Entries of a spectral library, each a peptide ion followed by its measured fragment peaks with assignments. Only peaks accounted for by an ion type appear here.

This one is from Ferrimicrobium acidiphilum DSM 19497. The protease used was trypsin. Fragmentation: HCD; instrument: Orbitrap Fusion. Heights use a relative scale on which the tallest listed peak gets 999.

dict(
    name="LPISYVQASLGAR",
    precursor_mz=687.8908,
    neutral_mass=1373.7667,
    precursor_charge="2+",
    peak_list=[(136.07, 19, "imm. Y"), (158.09, 15, "y1-NH3+"), (173.13, 90, "internal IS-CO"), (183.15, 193, "a2+"), (201.12, 37, "internal IS"), (211.14, 339, "b2+"), (280.17, 28, "internal PIS-H2O"), (298.17, 64, "internal PIS"), (303.18, 53, "y3+"), (324.23, 94, "b3+"), (393.25, 45, "b4-H2O+"), (411.26, 85, "b4+"), (416.26, 31, "y4+"), (461.24, 49, "internal PISY"), (503.29, 101, "y5+"), (546.33, 41, "a5+"), (556.31, 47, "b5-H2O+"), (560.31, 45, "internal PISYV"), (574.33, 223, "b5+"), (582.82, 27, "y11++"), (622.34, 49, "y12-H2O++"), (631.35, 576, "y12++"), (673.39, 45, "b6+"), (678.89, 33, "parent-H2O++"), (679.38, 38, "parent-H2O++ isotope"), (702.39, 388, "y7+"), (801.46, 472, "b7+"), (872.48, 36, "b8+"), (964.52, 305, "y9+"), (1033.55, 27, "y10-H2O+"), (1034.52, 27, "y10-NH3+"), (1051.55, 999, "y10+"), (1164.63, 400, "y11+"), (1261.68, 88, "y12+")]
)
Est. probability: 99%